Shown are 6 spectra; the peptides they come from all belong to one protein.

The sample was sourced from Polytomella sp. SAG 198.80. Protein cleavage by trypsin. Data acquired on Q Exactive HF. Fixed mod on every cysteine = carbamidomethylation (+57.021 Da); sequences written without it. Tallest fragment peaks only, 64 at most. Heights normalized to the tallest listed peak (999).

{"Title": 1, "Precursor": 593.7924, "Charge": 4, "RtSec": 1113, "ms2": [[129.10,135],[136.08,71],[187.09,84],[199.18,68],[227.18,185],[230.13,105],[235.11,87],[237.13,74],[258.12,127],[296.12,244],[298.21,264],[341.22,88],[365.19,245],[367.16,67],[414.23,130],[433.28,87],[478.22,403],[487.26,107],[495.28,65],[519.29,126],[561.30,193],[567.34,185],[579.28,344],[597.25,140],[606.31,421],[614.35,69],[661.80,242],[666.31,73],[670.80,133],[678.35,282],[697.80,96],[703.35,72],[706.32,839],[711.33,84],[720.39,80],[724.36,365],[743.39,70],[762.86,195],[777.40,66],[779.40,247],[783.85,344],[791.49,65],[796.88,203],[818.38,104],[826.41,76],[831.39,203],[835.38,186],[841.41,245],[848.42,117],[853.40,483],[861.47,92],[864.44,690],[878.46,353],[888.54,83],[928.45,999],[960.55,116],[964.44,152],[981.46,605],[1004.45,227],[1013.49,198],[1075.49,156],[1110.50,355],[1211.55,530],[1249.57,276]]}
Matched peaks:
129.10,y1-H2O
136.08,imm Y
237.13,b2
365.19,b3
561.30,y4
661.80,y10-H2O 2+
670.80,y10 2+
697.80,y11-NH3 2+
703.35,b6-NH3
706.32,y11 2+
720.39,b6
724.36,y5
762.86,y12 2+
818.38,y13-NH3 2+
835.38,y6-H2O
848.42,b7
853.40,y6
964.44,y7-NH3
981.46,y7
1110.50,y8
1211.55,y9
Proposed peptide: VHQIQNQLAETEQEYEREK
Estimated confidence: 99%
Likely interfering peptide: AWSYVTPM[Oxidation]SK (2+), giving b2 258.12, y5 579.28, y6 678.35, y7 841.41, y8 928.45

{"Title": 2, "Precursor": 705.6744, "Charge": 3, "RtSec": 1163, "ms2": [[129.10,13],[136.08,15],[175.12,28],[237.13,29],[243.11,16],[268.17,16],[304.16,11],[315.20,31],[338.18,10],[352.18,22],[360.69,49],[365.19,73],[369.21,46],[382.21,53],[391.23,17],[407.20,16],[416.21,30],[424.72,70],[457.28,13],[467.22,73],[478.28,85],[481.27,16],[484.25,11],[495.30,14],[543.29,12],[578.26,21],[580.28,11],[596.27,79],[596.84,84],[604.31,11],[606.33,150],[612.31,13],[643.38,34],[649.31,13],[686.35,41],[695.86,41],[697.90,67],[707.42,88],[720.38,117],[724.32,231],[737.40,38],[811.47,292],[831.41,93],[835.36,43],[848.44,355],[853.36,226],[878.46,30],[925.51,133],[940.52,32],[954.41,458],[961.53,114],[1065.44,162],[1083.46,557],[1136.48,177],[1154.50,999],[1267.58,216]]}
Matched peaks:
136.08,imm Y
175.12,y1
237.13,b2
243.11,int QN
304.16,y2
352.18,b6-NH3 2+
360.69,b6 2+
365.19,b3
416.21,b7-NH3 2+
424.72,b7 2+
467.22,y3
478.28,b4
481.27,b8 2+
484.25,int QIQN
578.26,y4-H2O
596.27,y4
606.33,b5
720.38,b6
724.32,y5
831.41,b7-NH3
835.36,y6-H2O
848.44,b7
853.36,y6
954.41,y7
961.53,b8
1065.44,y8-H2O
1083.46,y8
1136.48,y9-H2O
1154.50,y9
1267.58,y10
Proposed peptide: VHQIQNQLAETEQEYER
Estimated confidence: 99%

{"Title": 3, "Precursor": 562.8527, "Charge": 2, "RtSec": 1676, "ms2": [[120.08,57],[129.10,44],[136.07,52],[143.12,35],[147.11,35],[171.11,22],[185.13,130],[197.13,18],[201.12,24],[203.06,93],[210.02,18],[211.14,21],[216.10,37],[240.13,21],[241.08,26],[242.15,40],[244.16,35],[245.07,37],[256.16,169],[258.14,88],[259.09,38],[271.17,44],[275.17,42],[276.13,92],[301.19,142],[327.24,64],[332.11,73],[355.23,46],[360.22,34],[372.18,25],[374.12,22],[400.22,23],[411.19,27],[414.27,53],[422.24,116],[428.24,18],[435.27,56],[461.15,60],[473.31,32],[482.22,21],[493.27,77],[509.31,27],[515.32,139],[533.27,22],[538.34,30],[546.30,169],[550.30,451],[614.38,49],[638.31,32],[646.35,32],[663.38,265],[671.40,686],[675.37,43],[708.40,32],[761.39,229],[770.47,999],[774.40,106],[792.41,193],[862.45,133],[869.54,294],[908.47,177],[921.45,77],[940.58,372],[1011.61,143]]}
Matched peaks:
129.10,y1-H2O
143.12,int AV-CO
147.11,y1
171.11,int AV
185.13,b2
201.12,int VT
240.13,int GVT-H2O
242.15,int AAV
244.16,y2
256.16,b3
258.14,int GVT
301.19,y3
327.24,a4
355.23,b4
414.27,y4
435.27,y9 2+
515.32,y5
614.38,y6
671.40,y7
770.47,y8
869.54,y9
940.58,y10
1011.61,y11
Proposed peptide: LAAVVGVTIGPK
Estimated confidence: 99%

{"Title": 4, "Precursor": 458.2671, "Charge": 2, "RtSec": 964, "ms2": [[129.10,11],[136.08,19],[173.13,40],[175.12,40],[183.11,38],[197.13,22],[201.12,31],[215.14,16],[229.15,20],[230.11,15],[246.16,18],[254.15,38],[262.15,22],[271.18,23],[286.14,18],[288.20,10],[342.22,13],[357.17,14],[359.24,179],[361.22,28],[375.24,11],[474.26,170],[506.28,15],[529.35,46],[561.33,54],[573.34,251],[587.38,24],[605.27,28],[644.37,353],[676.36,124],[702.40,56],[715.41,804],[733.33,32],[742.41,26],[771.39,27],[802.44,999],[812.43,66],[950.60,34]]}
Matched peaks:
173.13,a2
175.12,y1
183.11,b2-H2O
201.12,b2
230.11,int SAA
254.15,b3-H2O
271.18,y2-NH3
286.14,int AVD
288.20,y2
342.22,y3-NH3
357.17,int AAVD
359.24,y3
573.34,y5
644.37,y6
715.41,y7
802.44,y8
Proposed peptide: LSAAVDAIR
Estimated confidence: 99%

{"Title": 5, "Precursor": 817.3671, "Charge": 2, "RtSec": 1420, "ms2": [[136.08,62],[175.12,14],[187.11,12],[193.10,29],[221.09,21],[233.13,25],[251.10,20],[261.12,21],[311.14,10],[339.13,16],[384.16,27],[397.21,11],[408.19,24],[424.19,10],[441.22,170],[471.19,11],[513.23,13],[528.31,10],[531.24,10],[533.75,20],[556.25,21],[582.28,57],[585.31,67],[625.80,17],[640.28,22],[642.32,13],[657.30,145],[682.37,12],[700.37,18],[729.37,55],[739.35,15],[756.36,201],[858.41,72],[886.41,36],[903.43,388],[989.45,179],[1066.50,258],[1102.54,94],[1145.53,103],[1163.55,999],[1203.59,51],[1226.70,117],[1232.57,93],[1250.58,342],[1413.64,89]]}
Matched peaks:
136.08,imm Y
175.12,y1
193.10,a2
221.09,b2
233.13,int PY-CO
251.10,int YS
261.12,int PY
311.14,int YF
384.16,b3
408.19,int PYF
424.19,y3-NH3
441.22,y3
471.19,b4
533.75,y8 2+
556.25,y4
582.28,y9 2+
625.80,y10 2+
657.30,y5
739.35,y6-NH3
756.36,y6
886.41,y7-NH3
903.43,y7
1066.50,y8
1163.55,y9
1232.57,y10-H2O
1250.58,y10
1413.64,y11
Proposed peptide: GYYSPYFVTDHER
Estimated confidence: 99%

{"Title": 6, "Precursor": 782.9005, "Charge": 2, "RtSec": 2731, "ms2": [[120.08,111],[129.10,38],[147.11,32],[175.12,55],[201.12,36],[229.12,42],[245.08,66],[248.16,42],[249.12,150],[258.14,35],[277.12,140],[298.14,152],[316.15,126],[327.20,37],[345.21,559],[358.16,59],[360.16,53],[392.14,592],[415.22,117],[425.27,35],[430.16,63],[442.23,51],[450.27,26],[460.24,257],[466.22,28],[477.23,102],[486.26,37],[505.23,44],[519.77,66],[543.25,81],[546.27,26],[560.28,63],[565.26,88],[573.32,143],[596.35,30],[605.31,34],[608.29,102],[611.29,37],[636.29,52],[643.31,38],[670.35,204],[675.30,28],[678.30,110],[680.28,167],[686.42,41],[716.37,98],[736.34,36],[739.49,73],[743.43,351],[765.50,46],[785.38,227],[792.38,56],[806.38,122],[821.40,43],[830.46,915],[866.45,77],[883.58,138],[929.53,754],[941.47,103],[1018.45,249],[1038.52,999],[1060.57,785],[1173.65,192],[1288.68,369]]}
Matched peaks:
120.08,imm F
129.10,y1-H2O
147.11,y1
201.12,int DL-CO
229.12,int DL
245.08,int ED
248.16,y2
249.12,a2
258.14,int SGI
277.12,b2
327.20,y3-H2O
345.21,y3
358.16,int EDL
360.16,int DLM
392.14,b3
442.23,y4-H2O
460.24,y4
477.23,a4
505.23,b4
573.32,y5
743.43,y7
830.46,y8
929.53,y9
1060.57,y10
1173.65,y11
1288.68,y12
Proposed peptide: FEDLMVSGIIDPTK
Estimated confidence: 99%
Likely interfering peptide: DTVVLPGVDGYFGVK (2+), giving b3 316.15, b4 415.22, y4 450.27, y6 670.35, y7 785.38, y9 941.47, y10 1038.52

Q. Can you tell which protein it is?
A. Uncharacterized protein (PPAR00522_LOCUS17685, A0A7S0VJG3, Polytomella parva).

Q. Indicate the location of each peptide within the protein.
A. LAAVVGVTIGPK (58-69), GYYSPYFVTDHER (233-245), VHQIQNQLAETEQEYER (381-397), VHQIQNQLAETEQEYEREK (381-399), LSAAVDAIR (457-465), FEDLMVSGIIDPTK (524-537).

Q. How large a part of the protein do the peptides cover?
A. Coverage by residue: 67 of 585 (11%).